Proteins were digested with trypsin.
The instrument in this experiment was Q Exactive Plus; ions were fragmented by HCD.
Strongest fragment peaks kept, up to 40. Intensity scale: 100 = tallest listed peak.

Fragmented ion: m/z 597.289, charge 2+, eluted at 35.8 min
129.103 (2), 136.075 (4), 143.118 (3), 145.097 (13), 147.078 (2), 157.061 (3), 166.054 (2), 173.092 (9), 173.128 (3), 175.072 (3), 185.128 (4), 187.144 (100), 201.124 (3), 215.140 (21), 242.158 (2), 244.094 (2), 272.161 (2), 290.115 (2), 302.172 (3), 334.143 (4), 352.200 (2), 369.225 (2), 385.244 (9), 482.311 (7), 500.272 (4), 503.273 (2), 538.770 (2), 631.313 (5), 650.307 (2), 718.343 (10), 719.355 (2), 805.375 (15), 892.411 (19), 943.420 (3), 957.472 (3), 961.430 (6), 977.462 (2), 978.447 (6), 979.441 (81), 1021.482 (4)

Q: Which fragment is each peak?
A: y1 +R[Label:13C(6)15N(4)] at 185.13; y2 +S at 272.16; y3 +L at 385.24; y4 +D at 500.27; y5 +M at 631.31; y6 +S at 718.34; y7 +S at 805.38; y8 +S at 892.41; y9 +S at 979.44; b2 +TL at 215.14; b3 +S at 302.17; y9-H2O at 961.43; a2 at 187.14; internal SS-CO at 147.08; internal SS-H2O at 157.06; internal LS-CO at 173.13; internal SS at 175.07; internal LS at 201.12

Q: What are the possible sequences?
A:
- TLSSSSMDLSR[Label:13C(6)15N(4)] [99%]

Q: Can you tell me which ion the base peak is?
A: Peak at m/z 187.144, assigned a2: the first 2 residues (TL), charge 1+, minus CO.